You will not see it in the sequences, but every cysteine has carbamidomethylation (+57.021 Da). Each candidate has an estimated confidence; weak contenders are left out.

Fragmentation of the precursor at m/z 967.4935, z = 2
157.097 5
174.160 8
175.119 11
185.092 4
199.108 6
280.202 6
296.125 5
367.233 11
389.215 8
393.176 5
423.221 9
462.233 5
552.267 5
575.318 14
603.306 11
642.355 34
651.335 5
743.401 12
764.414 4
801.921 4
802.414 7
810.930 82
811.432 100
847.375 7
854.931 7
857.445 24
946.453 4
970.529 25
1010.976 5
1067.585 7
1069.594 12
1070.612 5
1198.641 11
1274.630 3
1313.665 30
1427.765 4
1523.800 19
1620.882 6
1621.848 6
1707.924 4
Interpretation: EPSPPIDEVINTPGVVDR
Reliability: 99%
Modifications: none | Intensity explained: 83% | Bond coverage: 11 of 17 | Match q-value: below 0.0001 | Taxon: Cricetulus griseus | Order not shown by the fragments: E1-S3, P5-I6, P13-V15, V16-D17
Peak assignments:
| m/z | ion |
|---|---|
| 157.097 | GV internal |
| 175.119 | y1 |
| 185.092 | PS internal |
| 199.108 | a2 |
| 296.125 | b3-H2O |
| 389.215 | y3 |
| 393.176 | b4-H2O |
| 423.221 | PPID internal |
| 552.267 | PPIDE internal |
| 603.306 | b6-H2O |
| 642.355 | y6 |
| 651.335 | PPIDEV internal |
| 743.401 | y7 |
| 801.921 | y15-H2O^2 |
| 802.414 | y15-NH3^2 |
| 810.930 | y15^2 |
| 811.432 | y15^2 M+1 |
| 847.375 | b8-H2O |
| 857.445 | y8 |
| 946.453 | b9-H2O |
| 970.529 | y9 |
| 1069.594 | y10 |
| 1198.641 | y11 |
| 1274.630 | b12-H2O |
| 1313.665 | y12 |
| 1523.800 | y14 |

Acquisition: The analysed material came from Cricetulus griseus. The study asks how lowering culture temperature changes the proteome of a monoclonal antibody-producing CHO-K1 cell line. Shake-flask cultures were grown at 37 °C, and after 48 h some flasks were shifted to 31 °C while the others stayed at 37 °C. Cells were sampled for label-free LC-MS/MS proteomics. Conditions of this sample: strain: CHO-K1 (monoclonal antibody producing); material: cells; medium: SFM-II; treatment: temperature shift to 31 °C. The enzyme used for digestion was trypsin. These are HCD spectra acquired on Orbitrap Eclipse.